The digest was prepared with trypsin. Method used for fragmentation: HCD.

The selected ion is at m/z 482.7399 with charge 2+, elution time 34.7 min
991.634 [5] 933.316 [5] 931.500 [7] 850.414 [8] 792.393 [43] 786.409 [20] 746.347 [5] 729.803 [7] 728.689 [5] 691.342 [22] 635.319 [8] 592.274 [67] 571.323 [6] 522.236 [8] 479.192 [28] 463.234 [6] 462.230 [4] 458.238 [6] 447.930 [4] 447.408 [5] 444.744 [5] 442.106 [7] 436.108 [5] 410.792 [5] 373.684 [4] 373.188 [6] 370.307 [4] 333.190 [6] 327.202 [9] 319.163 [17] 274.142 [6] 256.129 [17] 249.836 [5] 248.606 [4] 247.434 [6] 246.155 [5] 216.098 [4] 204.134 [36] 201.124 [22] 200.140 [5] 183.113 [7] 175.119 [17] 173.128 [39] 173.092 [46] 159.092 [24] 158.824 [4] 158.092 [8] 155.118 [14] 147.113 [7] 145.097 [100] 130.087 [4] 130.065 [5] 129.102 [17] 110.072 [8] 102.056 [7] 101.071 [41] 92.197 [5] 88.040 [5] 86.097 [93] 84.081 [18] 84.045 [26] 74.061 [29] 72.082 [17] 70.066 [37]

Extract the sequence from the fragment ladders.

In neutral form, the 2+ precursor at m/z 482.7399 has a mass of 963.465 Da.

y series, C-terminal end first, starting from the mass of water plus a proton (19.018):
y1 147.113: +128.095 = K
y2 204.134: +57.021 = G
y3 319.163: +115.029 = D
y4 479.192: +160.029 = C(+57.02)
y5 592.274: +113.082 = L/I
y6 691.342: +99.068 = V
y7 792.393: +101.051 = T
Difference between MH+ and the last y ion: 172.08 = a gap, perhaps A + T

Take a proton (1.007) as the start and read the b series from the N-terminus:
b2 173.092: +172.085 = a gap, perhaps A + T
b3 274.142: +101.050 = T

Partial sequence: <172.085>TVLC(cam)DGK. Read L as L or I.

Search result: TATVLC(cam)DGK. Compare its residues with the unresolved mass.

172.085 = TA (calculated 172.085)
Its calculated mass is 963.470 Da, and the precursor gives 963.465.

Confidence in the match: 99%
Marked peaks:
| m/z | ion |
|---|---|
| 145.097 | a2 |
| 86.097 | imm. L/I |
| 592.274 | y5 |
| 173.092 | b2 |
| 792.393 | y7 |
| 173.128 | internal-TV-CO |
| 204.134 | y2 |
| 74.061 | a1 |
| 479.192 | y4 |
| 201.124 | internal-TV |
| 691.342 | y6 |
| 84.081 | imm. K-NH3 |
| 256.129 | b3-H2O |
| 72.082 | imm. V |
| 319.163 | y3 |
| 129.102 | y1-H2O |
| 183.113 | internal-TV-H2O |
| 147.113 | y1 |
| 274.142 | b3 |
| 373.188 | internal-VLC(cam) |
| 88.040 | imm. D |
| 130.087 | y1-NH3 |